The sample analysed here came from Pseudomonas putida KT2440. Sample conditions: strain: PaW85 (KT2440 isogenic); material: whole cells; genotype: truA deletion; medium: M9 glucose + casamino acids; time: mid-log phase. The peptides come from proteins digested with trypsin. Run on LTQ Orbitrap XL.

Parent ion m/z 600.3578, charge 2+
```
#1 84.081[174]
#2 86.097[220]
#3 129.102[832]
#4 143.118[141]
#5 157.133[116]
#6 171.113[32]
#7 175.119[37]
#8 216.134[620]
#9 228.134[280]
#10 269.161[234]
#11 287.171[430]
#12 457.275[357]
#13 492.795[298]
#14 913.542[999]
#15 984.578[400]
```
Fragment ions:
913.54: y8
457.28: y8^2
984.58: y9
492.80: y9^2
216.13: b2
287.17: b3
129.10: y1-H2O
269.16: b3-H2O
84.08: imm. K-NH3
86.10: imm. L/I
First choice: SKAPSLAELRK 60%
Measured neutral mass: 1198.701 Da